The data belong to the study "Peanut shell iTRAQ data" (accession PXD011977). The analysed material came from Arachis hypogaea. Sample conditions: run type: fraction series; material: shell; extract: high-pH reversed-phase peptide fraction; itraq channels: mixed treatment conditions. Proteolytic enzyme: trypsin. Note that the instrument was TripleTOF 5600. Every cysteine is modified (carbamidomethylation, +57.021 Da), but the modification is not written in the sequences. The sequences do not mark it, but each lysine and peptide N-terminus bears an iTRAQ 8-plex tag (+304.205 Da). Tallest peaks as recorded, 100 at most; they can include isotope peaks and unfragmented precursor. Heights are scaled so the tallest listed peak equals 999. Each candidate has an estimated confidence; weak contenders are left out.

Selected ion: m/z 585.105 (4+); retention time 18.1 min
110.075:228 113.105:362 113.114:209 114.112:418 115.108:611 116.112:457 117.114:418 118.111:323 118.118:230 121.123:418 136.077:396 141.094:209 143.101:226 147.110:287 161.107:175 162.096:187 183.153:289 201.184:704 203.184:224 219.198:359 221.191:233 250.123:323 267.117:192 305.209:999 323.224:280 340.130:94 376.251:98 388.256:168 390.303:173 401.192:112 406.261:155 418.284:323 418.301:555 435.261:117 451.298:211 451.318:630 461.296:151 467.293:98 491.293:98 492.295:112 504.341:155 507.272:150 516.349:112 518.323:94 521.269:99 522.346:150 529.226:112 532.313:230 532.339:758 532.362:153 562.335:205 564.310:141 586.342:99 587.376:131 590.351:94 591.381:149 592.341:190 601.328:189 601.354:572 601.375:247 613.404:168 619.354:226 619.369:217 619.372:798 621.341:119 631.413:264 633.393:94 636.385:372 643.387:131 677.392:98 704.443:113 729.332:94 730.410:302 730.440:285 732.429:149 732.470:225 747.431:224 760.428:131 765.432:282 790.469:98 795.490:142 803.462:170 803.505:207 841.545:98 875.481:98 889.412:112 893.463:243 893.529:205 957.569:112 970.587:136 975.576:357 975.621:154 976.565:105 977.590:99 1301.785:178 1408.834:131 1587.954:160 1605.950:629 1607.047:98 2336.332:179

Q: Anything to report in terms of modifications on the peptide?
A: Modifications to report: none.

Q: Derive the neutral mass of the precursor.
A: Take the m/z, subtract 1.00728, multiply what remains by 4, and you get 2336.391 Da.

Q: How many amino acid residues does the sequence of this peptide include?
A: A total of 13 residues.

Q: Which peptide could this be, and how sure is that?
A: {"INSIPTKPIEGQK": "99%"}

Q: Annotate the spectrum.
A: 619.372 b3, 532.339 b2, 451.318 y1, 1605.950 y9, 115.108 tag reporter, 601.354 b3-H2O, 418.301 b1, 116.112 tag reporter, 114.112 tag reporter, 117.114 tag reporter, 121.123 tag reporter, 113.105 tag reporter, 975.576 y6, 118.111 tag reporter, 765.432 y4, 118.118 tag reporter, 732.470 b4, 747.431 y4-H2O, 113.114 tag reporter, 803.505 y9++, 390.303 a1, 1587.954 y9-H2O, 504.341 a2, 591.381 a3, 970.587 int(PTKPIE), 704.443 y7++, 957.569 y6-H2O, 841.545 int(PTKPI)

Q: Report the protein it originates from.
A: phosphoglucomutase (alpha-D-glucose-1,6-bisphosphate-dependent) (DS421_19g675230, A0A6B9VF09), residues 74 to 86; the same sequence is also encoded elsewhere (other genes: 1).

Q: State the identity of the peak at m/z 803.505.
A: m/z 803.505: y9++, the last 9 residues (PTKPIEGQK), charge 2+.

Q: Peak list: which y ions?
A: y1, y4, y6, y7 and y9.

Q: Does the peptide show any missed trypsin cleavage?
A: There are none.